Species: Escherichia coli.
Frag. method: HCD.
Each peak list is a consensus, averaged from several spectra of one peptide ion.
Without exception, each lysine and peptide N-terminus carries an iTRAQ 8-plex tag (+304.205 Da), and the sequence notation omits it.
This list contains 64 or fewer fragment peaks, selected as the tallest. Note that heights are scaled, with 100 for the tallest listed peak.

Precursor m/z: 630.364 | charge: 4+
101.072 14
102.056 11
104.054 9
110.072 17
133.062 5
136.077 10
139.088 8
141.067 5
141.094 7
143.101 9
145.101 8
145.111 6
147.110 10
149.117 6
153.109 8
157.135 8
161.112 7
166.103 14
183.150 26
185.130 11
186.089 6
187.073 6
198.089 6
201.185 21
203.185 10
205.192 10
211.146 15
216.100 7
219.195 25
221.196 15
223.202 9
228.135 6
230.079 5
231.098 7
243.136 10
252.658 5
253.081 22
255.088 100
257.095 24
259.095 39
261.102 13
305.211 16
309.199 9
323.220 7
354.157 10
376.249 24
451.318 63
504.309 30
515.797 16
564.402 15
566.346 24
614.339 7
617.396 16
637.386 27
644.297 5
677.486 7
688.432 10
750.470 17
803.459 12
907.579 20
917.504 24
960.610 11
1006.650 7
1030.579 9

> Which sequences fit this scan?
1. AQLADNLQSALEPILADK | 0.99

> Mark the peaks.
101.072: Q immonium | 102.056: E immonium | 305.211: tag ion | 376.249: b1 | 451.318: y1 | 504.309: b2 | 566.346: y2 | 617.396: b3 | 637.386: y3 | 688.432: b4 | 750.470: y4 | 803.459: b5 | 917.504: b6 | 960.610: y6 | 1030.579: b7

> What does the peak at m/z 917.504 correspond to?
m/z 917.504 is b6: the first 6 residues (AQLADN), charge 1+.

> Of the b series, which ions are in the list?
b1, b2, b3, b4, b5, b6 and b7.

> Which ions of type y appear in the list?
y1, y2, y3, y4 and y6.